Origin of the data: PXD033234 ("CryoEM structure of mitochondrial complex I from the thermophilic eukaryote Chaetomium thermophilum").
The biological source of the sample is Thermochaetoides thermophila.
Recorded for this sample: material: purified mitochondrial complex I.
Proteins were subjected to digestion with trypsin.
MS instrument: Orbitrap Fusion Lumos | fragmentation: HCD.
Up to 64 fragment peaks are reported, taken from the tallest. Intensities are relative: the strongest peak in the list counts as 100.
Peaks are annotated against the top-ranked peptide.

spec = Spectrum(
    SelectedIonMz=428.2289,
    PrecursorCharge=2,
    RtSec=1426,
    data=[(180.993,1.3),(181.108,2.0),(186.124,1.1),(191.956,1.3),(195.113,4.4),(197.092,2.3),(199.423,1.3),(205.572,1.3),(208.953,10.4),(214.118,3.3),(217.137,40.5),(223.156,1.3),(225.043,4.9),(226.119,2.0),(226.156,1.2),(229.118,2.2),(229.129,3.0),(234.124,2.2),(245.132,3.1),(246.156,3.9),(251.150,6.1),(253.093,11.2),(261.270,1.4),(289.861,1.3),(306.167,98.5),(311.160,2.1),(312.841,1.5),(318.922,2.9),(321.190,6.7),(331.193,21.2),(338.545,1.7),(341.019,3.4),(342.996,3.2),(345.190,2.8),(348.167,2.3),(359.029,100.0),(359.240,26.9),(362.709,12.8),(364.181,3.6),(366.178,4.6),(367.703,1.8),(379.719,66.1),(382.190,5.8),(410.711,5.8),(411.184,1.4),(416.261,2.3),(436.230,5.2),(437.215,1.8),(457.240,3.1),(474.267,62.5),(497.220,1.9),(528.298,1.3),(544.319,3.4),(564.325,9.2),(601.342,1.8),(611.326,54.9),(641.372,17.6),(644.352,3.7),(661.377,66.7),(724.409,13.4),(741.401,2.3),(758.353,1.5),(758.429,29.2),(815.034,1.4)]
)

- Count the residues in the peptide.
  7 residues.

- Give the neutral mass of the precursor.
  854.443 Da = 2 × (m/z − 1.00728).

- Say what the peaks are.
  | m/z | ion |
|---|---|
| 306.167 | y5(2+) |
| 474.267 | y4 |
| 611.326 | y5 |
| 217.137 | a2 |
| 359.240 | y3 |
| 724.409 | y6 |
| 362.709 | y6(2+) |
| 253.093 | int(HD) |
| 251.150 | int(LH) |
| 382.190 | b3 |
| 366.178 | int(LHD) |
| 246.156 | y2 |
| 364.181 | b3-H2O |
| 457.240 | y4-NH3 |
| 245.132 | b2 |
| 229.129 | y2-NH3 |
| 229.118 | int(DI) |
| 497.220 | b4 |
| 437.215 | int(HDIA) |
| 223.156 | int(LH-CO) |

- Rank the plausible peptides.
  MLHDIAR
P(correct): 0.99